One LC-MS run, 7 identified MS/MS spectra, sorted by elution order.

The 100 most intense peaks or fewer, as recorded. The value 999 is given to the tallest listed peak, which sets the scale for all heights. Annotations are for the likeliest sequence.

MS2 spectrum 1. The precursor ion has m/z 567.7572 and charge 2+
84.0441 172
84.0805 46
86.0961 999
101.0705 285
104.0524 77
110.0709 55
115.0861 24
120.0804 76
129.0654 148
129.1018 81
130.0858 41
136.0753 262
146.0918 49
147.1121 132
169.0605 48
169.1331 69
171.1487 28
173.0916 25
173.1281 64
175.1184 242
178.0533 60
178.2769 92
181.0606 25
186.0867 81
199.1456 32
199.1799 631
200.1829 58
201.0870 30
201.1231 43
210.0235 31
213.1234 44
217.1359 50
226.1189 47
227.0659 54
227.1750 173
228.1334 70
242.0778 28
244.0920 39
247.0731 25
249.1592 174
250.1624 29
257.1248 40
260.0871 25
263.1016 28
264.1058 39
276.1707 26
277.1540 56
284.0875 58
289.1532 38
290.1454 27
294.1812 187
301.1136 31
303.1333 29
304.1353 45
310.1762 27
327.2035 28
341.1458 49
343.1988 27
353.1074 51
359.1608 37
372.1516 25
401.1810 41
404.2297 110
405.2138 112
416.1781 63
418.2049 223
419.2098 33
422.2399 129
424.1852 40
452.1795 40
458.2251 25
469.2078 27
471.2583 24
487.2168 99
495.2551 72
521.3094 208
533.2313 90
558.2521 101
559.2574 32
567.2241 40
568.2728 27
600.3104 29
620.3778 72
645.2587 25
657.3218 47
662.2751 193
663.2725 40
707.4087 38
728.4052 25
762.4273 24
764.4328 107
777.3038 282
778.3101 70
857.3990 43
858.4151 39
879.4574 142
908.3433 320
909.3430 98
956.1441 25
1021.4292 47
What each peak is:
y1 +R: 175.1184
y2 +D: 290.1454
y3 +Q: 418.2049
y4 +D: 533.2313
y5 +E: 662.2751
y6 +D: 777.3038
y7 +M: 908.3433
y8 +L: 1021.4292
b2 +LL: 227.1750
y3-NH3: 401.1810
y5-NH3: 645.2587
a2: 199.1799
imm(E-H2O): 84.0441
imm(L/I): 86.0961
imm(Q): 101.0705
imm(M): 104.0524
a2 M+1: 200.1829
y3 M+1: 419.2098
y5 M+1: 663.2725
y6 M+1: 778.3101
y7 M+1: 909.3430
Call: LLMDEDQDR (0.99)
Share of listed intensity explained: 47%
Bonds covered: 8 of 8
Species: Homo sapiens

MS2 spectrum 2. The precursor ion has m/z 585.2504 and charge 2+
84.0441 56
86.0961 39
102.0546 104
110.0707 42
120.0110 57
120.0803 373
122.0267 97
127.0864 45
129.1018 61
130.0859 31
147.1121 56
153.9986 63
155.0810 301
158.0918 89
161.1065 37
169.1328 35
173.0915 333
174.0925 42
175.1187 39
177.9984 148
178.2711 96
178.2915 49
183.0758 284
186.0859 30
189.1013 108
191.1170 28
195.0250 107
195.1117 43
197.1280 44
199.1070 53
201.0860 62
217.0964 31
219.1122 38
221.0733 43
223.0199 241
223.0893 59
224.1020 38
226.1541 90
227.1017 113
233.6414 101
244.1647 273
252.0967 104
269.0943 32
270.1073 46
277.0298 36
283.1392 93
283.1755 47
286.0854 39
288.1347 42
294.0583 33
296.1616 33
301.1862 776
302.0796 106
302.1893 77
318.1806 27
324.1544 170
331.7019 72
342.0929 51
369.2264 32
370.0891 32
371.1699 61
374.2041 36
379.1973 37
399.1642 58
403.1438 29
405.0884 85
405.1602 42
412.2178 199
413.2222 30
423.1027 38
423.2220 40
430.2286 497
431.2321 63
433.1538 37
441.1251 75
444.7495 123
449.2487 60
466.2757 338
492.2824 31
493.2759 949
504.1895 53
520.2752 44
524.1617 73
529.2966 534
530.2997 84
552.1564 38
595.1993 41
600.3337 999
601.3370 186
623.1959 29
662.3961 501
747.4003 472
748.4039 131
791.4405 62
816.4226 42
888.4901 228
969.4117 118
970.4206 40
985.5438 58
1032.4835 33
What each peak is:
y1 +K: 147.1121
y2 +P: 244.1647
y3 +G: 301.1862
y4 +E: 430.2286
y5 +V: 529.2966
y6 +A: 600.3337
y7 +F: 747.4003
y7²⁺: 374.2041
y8 +C(cys): 969.4117
b2 +EA: 201.0860
b3 +C(cys): 423.1027
y1-H2O: 129.1018
y1-NH3: 130.0859
y2-H2O: 226.1541
y3-H2O: 283.1755
y4-H2O: 412.2178
b2-H2O: 183.0758
b3-H2O: 405.0884
b4-H2O: 552.1564
b5-H2O: 623.1959
a1: 102.0546
a2: 173.0915
internal GP-CO: 127.0864
internal GP: 155.0810
internal FA-CO: 191.1170
internal FA: 219.1122
internal AC(cys): 294.0583
internal FAV: 318.1806
internal C(cys)F-CO: 342.0929
internal C(cys)F: 370.0891
internal AC(cys)F: 441.1251
imm(E-H2O): 84.0441
imm(F): 120.0803
a2 M+1: 174.0925
y3 M+1: 302.1893
y4-H2O M+1: 413.2222
y4 M+1: 431.2321
y5 M+1: 530.2997
y6 M+1: 601.3370
y7 M+1: 748.4039
y8 M+1: 970.4206
Call: EAC(cys)FAVEGPK (0.90)
Share of listed intensity explained: 55%
Bonds covered: 8 of 9
Species: Bos taurus

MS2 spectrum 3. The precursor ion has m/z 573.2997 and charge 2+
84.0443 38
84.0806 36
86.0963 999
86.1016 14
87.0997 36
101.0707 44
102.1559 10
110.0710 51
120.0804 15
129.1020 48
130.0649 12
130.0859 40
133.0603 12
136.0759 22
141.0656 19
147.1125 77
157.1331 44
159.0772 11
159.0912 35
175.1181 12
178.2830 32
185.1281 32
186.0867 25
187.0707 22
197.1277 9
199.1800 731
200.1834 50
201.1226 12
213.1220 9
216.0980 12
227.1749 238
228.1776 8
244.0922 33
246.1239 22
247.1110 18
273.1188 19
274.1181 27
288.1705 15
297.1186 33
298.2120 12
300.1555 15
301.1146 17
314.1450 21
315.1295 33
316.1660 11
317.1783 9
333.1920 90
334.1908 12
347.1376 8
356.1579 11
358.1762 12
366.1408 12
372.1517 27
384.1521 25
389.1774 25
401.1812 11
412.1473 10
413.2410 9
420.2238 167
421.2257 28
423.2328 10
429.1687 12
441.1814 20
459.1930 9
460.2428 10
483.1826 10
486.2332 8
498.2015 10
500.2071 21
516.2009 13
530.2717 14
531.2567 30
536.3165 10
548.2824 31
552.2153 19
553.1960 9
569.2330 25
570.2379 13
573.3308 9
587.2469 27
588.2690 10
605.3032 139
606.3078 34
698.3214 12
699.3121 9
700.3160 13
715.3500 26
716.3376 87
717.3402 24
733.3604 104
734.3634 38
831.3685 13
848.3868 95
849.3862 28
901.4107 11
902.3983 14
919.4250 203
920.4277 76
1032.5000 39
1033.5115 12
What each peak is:
y1 +K: 147.1125
y2 +W: 333.1920
y3 +S: 420.2238
y4 +Q: 548.2824
y5 +G: 605.3032
y6 +Q: 733.3604
y7 +D: 848.3868
y8 +A: 919.4250
y9 +L: 1032.5000
b2 +LL: 227.1749
b3 +A: 298.2120
b4 +D: 413.2410
y1-H2O: 129.1020
y1-NH3: 130.0859
y2-NH3: 316.1660
y4-H2O: 530.2717
y4-NH3: 531.2567
y6-H2O: 715.3500
y6-NH3: 716.3376
y6-H2O²⁺: 358.1762
y7-NH3: 831.3685
y8-H2O: 901.4107
y8-NH3: 902.3983
a2: 199.1800
internal LA-CO: 157.1331
internal AD-CO: 159.0772
internal LA: 185.1281
internal QG: 186.0867
internal AD: 187.0707
internal QS: 216.0980
internal DQ: 244.0922
internal SW-CO: 246.1239
internal GQS: 273.1188
internal SW: 274.1181
internal LAD: 300.1555
internal DQG: 301.1146
internal QGQ: 314.1450
internal ADQ: 315.1295
internal ADQG: 372.1517
internal DQGQ: 429.1687
imm(Q-NH3): 84.0443
imm(K-NH3): 84.0806
imm(L/I): 86.0963
imm(Q): 101.0707
imm(W): 159.0912
imm(L/I) M+1: 87.0997
a2 M+1: 200.1834
b2 M+1: 228.1776
y3 M+1: 421.2257
y5 M+1: 606.3078
y6-NH3 M+1: 717.3402
y6 M+1: 734.3634
y7 M+1: 849.3862
y8 M+1: 920.4277
y9 M+1: 1033.5115
Call: LLADQGQSWK (0.99)
Share of listed intensity explained: 86%
Bonds covered: 9 of 9
Species: Homo sapiens

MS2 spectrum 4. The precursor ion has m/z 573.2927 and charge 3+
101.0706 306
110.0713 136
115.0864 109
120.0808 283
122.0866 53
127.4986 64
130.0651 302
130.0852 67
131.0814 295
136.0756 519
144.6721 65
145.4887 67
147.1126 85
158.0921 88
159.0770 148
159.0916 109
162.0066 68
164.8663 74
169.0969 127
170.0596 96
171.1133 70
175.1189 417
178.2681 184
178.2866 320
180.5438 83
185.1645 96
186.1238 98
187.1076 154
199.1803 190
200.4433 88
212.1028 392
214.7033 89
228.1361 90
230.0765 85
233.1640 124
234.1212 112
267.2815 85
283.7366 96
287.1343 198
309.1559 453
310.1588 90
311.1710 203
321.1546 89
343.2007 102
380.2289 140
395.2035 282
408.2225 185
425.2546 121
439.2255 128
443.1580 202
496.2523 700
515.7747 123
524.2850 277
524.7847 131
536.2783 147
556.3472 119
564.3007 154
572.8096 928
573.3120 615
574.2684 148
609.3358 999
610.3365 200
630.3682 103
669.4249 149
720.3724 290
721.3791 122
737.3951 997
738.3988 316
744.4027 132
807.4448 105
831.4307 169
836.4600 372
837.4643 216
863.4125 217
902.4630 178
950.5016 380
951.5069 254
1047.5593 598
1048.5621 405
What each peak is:
y1 +R: 175.1189
y3 +GY: 395.2035
y4 +T: 496.2523
y5 +L: 609.3358
y6 +Q: 737.3951
y7 +V: 836.4600
y8 +N: 950.5016
y9 +P: 1047.5593
y9²⁺: 524.2850
b2 +SA: 159.0770
b3 +Q: 287.1343
y1-NH3: 158.0921
y2-NH3: 321.1546
y6-NH3: 720.3724
y9-NH3²⁺: 515.7747
y10-NH3²⁺: 564.3007
a2: 131.0814
internal PN: 212.1028
internal VQ: 228.1361
internal PPN: 309.1559
internal PNV: 311.1710
internal QLT: 343.2007
internal PPNV: 408.2225
imm(Q): 101.0706
imm(Y): 136.0756
imm(W): 159.0916
internal PPN M+1: 310.1588
y9²⁺ M+1: 524.7847
y5 M+1: 610.3365
y6-NH3 M+1: 721.3791
y6 M+1: 738.3988
y7 M+1: 837.4643
y8 M+1: 951.5069
y9 M+1: 1048.5621
Call: SAQWTPPNVQLTGYR (0.99)
Share of listed intensity explained: 60%
Bonds covered: 10 of 14
Species: Homo sapiens

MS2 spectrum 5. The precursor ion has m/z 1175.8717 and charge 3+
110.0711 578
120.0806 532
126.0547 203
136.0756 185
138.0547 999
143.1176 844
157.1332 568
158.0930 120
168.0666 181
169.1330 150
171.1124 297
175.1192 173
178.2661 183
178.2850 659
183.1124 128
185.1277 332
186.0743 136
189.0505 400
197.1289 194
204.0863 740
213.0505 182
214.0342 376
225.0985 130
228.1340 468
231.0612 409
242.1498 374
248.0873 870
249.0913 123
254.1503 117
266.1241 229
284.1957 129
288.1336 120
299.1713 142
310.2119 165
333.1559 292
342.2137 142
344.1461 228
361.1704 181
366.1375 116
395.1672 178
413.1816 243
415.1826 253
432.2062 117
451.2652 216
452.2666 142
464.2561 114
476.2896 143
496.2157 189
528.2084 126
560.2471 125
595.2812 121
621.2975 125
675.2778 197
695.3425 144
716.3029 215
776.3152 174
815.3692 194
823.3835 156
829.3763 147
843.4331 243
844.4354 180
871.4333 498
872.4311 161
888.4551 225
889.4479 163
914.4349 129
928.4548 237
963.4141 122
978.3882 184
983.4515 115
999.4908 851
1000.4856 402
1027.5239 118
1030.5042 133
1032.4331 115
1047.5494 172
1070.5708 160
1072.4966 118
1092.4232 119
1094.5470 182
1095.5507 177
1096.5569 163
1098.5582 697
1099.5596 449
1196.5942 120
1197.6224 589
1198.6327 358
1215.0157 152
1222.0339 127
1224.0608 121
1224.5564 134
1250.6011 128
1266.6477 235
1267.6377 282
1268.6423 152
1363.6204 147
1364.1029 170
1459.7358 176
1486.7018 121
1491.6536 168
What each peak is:
y2 +ND: 248.0873
y3 +L: 361.1704
y4 +A: 432.2062
b2 +GI: 171.1124
b3 +L: 284.1957
b8: 871.4333
b9 +Q: 999.4908
b10 +V: 1098.5582
b11 +V: 1197.6224
b14 +SSD: 1486.7018
y2-NH3: 231.0612
y3-NH3: 344.1461
y4-NH3: 415.1826
b12-H2O: 1266.6477
b12-NH3: 1267.6377
a2: 143.1176
a8: 843.4331
internal AGI: 242.1498
internal ALN: 299.1713
internal EHQ: 395.1672
internal TEHQ: 496.2157
imm(H): 110.0711
imm(F): 120.0806
imm(Y): 136.0756
y2 M+1: 249.0913
a8 M+1: 844.4354
b8 M+1: 872.4311
b9 M+1: 1000.4856
b10 M+1: 1099.5596
b11 M+1: 1198.6327
b12-NH3 M+1: 1268.6423
Call: GILGYTEHQVVSSDFNSDTHSSTFDAGAGIALND (0.90)
Share of listed intensity explained: 43%
Bonds covered: 10 of 33
Species: Homo sapiens

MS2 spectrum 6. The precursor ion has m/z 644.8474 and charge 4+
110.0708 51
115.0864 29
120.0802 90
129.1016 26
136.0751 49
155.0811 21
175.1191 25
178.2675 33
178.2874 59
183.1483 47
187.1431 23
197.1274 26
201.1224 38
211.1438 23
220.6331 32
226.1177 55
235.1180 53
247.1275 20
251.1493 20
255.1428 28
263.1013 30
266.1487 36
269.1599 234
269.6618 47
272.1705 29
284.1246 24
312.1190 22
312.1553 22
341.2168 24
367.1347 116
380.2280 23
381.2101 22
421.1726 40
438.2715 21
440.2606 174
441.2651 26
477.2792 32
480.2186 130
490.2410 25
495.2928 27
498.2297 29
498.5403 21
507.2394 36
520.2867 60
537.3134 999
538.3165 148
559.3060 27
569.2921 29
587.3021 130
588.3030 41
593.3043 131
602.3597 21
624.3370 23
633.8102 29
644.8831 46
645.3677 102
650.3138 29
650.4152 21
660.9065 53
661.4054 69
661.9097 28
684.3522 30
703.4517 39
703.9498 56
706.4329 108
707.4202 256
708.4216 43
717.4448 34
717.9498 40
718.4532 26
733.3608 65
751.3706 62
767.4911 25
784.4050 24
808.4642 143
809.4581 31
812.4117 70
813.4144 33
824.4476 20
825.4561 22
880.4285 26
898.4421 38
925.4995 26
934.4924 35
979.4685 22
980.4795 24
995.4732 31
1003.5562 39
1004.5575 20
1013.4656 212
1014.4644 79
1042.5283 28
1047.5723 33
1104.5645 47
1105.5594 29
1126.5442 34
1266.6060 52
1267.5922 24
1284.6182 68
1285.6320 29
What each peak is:
y2 +LD: 247.1275
y10: 1104.5645
b5: 587.3021
b6 +P: 684.3522
b7 +Q: 812.4117
b8 +L: 925.4995
b5-H2O: 569.2921
a5: 559.3060
imm(H): 110.0708
b5 M+1: 588.3030
b7 M+1: 813.4144
y10 M+1: 1105.5594
Call: KTDELPQLVTLPHPNLHGPEILD (0.90)
Share of listed intensity explained: 9%
Bonds covered: 6 of 22
Species: Homo sapiens

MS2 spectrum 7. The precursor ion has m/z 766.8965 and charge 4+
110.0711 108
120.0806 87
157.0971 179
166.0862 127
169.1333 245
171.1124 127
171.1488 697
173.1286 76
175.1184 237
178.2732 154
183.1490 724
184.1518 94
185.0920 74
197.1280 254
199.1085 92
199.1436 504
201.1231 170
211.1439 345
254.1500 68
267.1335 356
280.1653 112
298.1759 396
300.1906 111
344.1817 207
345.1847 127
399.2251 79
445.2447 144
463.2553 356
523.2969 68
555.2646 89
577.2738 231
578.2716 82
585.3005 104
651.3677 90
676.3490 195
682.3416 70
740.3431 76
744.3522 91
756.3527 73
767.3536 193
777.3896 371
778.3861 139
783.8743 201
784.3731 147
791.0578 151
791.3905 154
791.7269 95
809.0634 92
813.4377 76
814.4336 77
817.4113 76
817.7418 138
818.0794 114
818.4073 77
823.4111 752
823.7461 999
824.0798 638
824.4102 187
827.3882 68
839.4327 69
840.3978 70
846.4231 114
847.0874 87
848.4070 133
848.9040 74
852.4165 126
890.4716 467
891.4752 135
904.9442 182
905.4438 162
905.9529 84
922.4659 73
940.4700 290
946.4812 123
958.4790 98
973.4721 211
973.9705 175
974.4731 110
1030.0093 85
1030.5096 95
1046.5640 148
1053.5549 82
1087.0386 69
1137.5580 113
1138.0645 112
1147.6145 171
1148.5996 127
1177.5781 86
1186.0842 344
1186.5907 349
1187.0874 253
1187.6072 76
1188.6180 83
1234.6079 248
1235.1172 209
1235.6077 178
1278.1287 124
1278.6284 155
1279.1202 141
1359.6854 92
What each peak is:
y1 +R: 175.1184
y4 +SWE: 577.2738
y5 +V: 676.3490
y6 +T: 777.3896
y7 +L: 890.4716
y9 +GV: 1046.5640
y10 +T: 1147.6145
y14²⁺: 783.8743
y15²⁺ +E: 848.4070
y16²⁺ +L: 904.9442
y17²⁺ +H: 973.4721
y18²⁺ +L: 1030.0093
y19²⁺ +N: 1087.0386
y20²⁺ +T: 1137.5580
y21²⁺ +P: 1186.0842
y21³⁺: 791.0578
y22²⁺ +P: 1234.6079
y22³⁺: 823.4111
y23²⁺ +S: 1278.1287
y23³⁺: 852.4165
y25³⁺ +PL: 922.4659
b2 +VV: 199.1436
b3 +T: 300.1906
y12-H2O²⁺: 682.3416
y21-NH3²⁺: 1177.5781
a2: 171.1488
internal GV: 157.0971
internal TP-CO: 171.1124
internal VT-CO: 173.1286
internal PL-CO: 183.1490
internal SP: 185.0920
internal TP: 199.1085
internal VT: 201.1231
internal PL: 211.1439
internal VTP-H2O: 280.1653
internal VTP: 298.1759
internal TPLS: 399.2251
imm(H): 110.0711
internal PL-CO M+1: 184.1518
y4 M+1: 578.2716
y6 M+1: 778.3861
y14²⁺ M+1: 784.3731
y21³⁺ M+1: 791.3905
y21³⁺ M+2: 791.7269
y22³⁺ M+1: 823.7461
y22³⁺ M+2: 824.0798
y22³⁺ M+3: 824.4102
y15²⁺ M+1: 848.9040
y7 M+1: 891.4752
y16²⁺ M+1: 905.4438
y16²⁺ M+2: 905.9529
y17²⁺ M+1: 973.9705
y17²⁺ M+2: 974.4731
y18²⁺ M+1: 1030.5096
y20²⁺ M+1: 1138.0645
y21²⁺ M+1: 1186.5907
y21²⁺ M+2: 1187.0874
y22²⁺ M+1: 1235.1172
y23²⁺ M+1: 1278.6284
y23²⁺ M+2: 1279.1202
Call: VVTPLSPPTNLHLEANPDTGVLTVSWER + a sodium ion in place of a proton (+21.982 Da) (site open) (0.90)
Species: Homo sapiens

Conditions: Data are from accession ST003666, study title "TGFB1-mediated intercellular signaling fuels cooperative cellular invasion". Taxon: Homo sapiens. The study asks how leader and follower cell subpopulations, isolated from a collectively invading cancer cell population by image-guided selection (SaGA), communicate during cooperative invasion. Conditioned media from the two subpopulations were compared by label-free proteomics to define differences in their secreted proteins. Proteins were cut into peptides with trypsin. Acquired on Thermo Orbitrap Fusion Lumos Tribrid with HCD.